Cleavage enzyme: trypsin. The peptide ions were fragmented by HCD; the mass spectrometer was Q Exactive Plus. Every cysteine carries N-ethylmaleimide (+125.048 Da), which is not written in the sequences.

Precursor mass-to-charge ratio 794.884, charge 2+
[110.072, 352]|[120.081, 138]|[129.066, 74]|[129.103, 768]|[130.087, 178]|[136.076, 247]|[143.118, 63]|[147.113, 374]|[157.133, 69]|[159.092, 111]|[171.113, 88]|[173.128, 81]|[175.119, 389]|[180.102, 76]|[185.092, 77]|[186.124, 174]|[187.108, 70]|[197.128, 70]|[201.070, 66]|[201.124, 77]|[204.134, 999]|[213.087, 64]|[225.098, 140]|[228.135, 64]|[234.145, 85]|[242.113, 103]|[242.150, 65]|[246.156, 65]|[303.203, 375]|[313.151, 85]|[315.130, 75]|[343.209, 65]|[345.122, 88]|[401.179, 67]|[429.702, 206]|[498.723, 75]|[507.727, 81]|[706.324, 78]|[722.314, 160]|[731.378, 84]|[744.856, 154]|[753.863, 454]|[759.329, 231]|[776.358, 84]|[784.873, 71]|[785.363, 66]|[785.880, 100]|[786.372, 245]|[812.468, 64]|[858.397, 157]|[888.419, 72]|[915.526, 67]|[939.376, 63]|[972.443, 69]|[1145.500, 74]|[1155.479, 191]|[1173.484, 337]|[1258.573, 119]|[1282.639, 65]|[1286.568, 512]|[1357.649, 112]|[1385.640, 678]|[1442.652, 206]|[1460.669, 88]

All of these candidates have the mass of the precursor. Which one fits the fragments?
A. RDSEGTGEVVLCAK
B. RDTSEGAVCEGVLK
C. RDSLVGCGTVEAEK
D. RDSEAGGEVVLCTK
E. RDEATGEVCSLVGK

Final answer: E, RDEATGEVCSLVGK. b and y ions matched in the spectrum: 2 for A, 3 for B, 2 for C, 2 for D and 12 for E.

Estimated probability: 0.99
Interpreted peaks: y1-H2O at 129.103, y1-NH3 at 130.087, y1 at 147.113, int SL-CO at 173.128, y2-H2O at 186.124, y2-NH3 at 187.108, int SL at 201.124, y2 at 204.134, y3 at 303.203, b3 at 401.179, b8^2 at 429.702, y6 at 731.378, b7 at 759.329, precursor-H2O^2 at 785.880, precursor-NH3^2 at 786.372, b8 at 858.397, b10-H2O at 1155.479, b10 at 1173.484, a11 at 1258.573, b11 at 1286.568, a12 at 1357.649, b12 at 1385.640, b13 at 1442.652